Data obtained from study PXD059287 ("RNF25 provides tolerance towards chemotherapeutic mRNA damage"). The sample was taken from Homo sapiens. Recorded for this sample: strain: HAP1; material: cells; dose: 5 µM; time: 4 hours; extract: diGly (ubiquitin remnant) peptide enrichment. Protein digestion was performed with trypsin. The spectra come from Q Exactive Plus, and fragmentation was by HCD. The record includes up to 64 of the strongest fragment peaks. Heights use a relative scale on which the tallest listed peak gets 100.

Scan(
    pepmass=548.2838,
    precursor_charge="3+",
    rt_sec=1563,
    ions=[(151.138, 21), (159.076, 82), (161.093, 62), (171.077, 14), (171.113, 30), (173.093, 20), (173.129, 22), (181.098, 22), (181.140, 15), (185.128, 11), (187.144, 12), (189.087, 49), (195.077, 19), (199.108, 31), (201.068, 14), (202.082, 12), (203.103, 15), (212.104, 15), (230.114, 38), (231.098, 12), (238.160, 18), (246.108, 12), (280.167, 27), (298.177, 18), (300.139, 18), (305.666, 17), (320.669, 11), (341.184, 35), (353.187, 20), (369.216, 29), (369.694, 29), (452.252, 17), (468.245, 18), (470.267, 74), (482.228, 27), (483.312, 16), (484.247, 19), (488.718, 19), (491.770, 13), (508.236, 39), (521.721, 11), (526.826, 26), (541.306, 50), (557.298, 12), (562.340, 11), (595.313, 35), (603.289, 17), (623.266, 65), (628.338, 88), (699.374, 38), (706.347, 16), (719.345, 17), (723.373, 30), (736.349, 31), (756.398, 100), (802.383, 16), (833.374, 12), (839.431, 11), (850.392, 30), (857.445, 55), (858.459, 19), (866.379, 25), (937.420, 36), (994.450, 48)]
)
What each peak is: y1 +R(+6.02) = 181.140; y3 +ST = 369.216; y4 +T = 470.267; y5 +A = 541.306; y6 +S = 628.338; y7 +A = 699.374; y8 +G = 756.398; y9 +T = 857.445; b2 +TS = 189.087; b6 = 557.298; y6-H2O^2 = 305.666; y7-H2O^2 = 341.184; y8-H2O^2 = 369.694; y9-H2O = 839.431; y10-H2O^2 = 484.247; b2-H2O = 171.077; b5-H2O = 468.245; a2 = 161.093; int TG = 159.076; int VA = 171.113; int AT = 173.093; int PT-H2O = 181.098; int PT = 199.108; int TQ-H2O = 212.104; int TQ = 230.114; int PTV-H2O = 280.167; int PTV = 298.177
Likeliest peptide: TSPTVATQTGASATSTR(+6.02)
Match confidence: 99%
Alternatives: nothing close
Precursor error: +1.9 ppm
Intensity explained: 56%
Protein: Protein FAM117B (FAM117B, Q6P1L5)
Organism: Homo sapiens
Precursor neutral mass: 1641.830 Da